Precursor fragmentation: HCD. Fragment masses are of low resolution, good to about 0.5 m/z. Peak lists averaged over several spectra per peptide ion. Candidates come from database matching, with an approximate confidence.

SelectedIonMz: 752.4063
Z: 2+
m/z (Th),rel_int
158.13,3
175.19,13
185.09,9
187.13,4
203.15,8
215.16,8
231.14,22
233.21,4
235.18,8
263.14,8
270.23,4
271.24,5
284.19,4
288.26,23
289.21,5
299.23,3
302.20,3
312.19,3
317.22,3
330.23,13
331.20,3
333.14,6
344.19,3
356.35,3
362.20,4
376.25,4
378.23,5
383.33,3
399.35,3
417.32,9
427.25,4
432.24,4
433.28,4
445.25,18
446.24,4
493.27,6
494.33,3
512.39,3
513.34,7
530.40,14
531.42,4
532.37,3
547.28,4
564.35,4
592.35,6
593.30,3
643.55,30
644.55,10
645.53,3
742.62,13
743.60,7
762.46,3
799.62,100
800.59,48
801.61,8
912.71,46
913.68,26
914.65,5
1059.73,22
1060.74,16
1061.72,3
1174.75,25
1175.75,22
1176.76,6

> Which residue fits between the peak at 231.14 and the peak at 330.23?
Taking the difference yields 99.09, in agreement with valine (V), residue mass 99.07.

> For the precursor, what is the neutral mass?
It is 1502.798 Da, since (m/z − 1.00728) × 2 gives that value.

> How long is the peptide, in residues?
It contains 13 residues.

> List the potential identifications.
{"DDVDFLGVILELR": "99%"}

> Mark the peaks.
175.19 [y1] | 288.26 [y2] | 417.32 [y3] | 530.40 [y4] | 643.55 [y5] | 742.62 [y6] | 799.62 [y7] | 912.71 [y8] | 1059.73 [y9] | 1174.75 [y10] | 231.14 [b2] | 330.23 [b3] | 445.25 [b4] | 592.35 [b5] | 762.46 [b7] | 158.13 [y1-NH3] | 270.23 [y2-H2O] | 271.24 [y2-NH3] | 399.35 [y3-H2O] | 512.39 [y4-H2O] | 513.34 [y4-NH3] | 312.19 [b3-H2O] | 427.25 [b4-H2O] | 203.15 [a2] | 302.20 [a3] | 564.35 [a5] | 446.24 [b4 isotope] | 531.42 [y4 isotope] | 593.30 [b5 isotope] | 644.55 [y5 isotope] | 800.59 [y7 isotope] | 913.68 [y8 isotope] | 1060.74 [y9 isotope] | 1175.75 [y10 isotope]